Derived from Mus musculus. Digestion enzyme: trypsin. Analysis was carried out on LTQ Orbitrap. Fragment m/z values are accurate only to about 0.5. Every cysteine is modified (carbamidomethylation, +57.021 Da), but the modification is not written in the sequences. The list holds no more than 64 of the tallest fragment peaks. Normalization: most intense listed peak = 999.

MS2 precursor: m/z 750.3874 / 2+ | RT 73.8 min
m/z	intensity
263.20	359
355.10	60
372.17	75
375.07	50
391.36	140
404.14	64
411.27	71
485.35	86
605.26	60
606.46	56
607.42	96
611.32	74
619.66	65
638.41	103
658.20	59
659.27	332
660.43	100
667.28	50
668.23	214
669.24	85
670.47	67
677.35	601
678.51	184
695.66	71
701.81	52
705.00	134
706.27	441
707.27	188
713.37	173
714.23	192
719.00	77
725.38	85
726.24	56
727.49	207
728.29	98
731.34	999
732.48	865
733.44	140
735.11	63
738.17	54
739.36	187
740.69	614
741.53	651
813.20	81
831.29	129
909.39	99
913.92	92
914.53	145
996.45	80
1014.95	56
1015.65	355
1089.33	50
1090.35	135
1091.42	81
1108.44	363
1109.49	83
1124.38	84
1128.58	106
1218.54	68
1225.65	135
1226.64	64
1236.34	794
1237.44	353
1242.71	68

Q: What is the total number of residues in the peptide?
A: It contains 13 residues.

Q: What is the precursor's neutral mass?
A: 1498.760 Da, from (m/z − 1.00728) × 2.

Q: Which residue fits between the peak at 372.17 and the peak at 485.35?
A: Observed difference: 113.18. Matching residue: leucine or isoleucine (L/I). Residue mass: 113.08.

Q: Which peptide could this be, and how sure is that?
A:
1. CPNLTYLNLSGNK(+6.02)	99%

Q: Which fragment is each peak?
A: {"b3-NH3": 355.10, "b3": 372.17, "y4": 411.27, "b4": 485.35, "y6": 638.41, "b6-H2O": 731.34, "precursor-H2O 2+": 741.53, "y8": 914.53, "y9": 1015.65, "y10": 1128.58, "y11-NH3": 1225.65, "y11-NH3 M+1": 1226.64, "y11": 1242.71}

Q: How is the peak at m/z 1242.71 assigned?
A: Peak m/z 1242.71 -> y11: the last 11 residues (NLTYLNLSGNK), charge 1+.

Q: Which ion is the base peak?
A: The ion at m/z 731.34 is b6-H2O, corresponding to the first 6 residues (CPNLTY), charge 1+ after loss of water.

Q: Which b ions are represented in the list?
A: b3 and b4.

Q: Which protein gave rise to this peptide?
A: Acidic leucine-rich nuclear phosphoprotein 32 family member E (Anp32e, P97822), residues 87 to 99.